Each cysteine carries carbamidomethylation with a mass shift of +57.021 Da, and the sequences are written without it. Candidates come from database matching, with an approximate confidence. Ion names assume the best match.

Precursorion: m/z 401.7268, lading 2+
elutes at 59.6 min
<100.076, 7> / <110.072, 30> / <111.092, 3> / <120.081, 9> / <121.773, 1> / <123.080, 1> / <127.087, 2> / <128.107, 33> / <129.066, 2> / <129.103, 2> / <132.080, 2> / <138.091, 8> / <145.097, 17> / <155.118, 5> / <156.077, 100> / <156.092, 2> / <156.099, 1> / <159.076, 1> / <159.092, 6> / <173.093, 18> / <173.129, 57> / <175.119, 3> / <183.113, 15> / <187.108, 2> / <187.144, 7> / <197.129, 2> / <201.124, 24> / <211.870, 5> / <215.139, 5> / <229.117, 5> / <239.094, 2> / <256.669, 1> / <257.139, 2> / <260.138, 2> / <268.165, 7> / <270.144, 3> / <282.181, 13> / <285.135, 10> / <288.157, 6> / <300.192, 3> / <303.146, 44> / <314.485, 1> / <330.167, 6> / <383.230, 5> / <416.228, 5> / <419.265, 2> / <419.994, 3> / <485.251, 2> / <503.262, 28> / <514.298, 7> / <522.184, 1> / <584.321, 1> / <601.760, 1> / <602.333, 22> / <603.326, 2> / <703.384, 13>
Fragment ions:
y1 +H	156.077
y2 +F	303.146
y3 +L	416.228
y4 +S	503.262
y5 +V	602.333
y6 +T	703.384
b2 +VT	201.124
b3 +V	300.192
y2-18	285.135
y4-18	485.251
y5-18	584.321
b2-18	183.113
b3-18	282.181
a2	173.129
int(VS)	187.108
int(TVS-18)	270.144
int(TVS)	288.157
imm(H)	110.072
imm(F)	120.081
Leading candidate: VTVSLFH
Estimated confidence: 0.99
PTMs: none
Monoisotopic mass: 801.4385 Da
Error: +0.7 ppm
Share of listed intensity explained: 68%
Bonds covered: 6 of 6
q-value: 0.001
Protein: (R)-2-hydroxy-4-methylpentanoate CoA-transferase (hadA, Q5U921)
Residues: 198-204
Cleavage: one end was not made by the enzyme
Order taken from the database: none

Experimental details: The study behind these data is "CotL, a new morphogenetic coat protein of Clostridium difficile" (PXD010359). Sample from Clostridioides difficile 630. The sample: strain: 630; material: spores; extract: total spore proteins, urea 8 M. Cleaved with trypsin. The mass spectrometer used was Q Exactive HF, with HCD as the fragmentation method.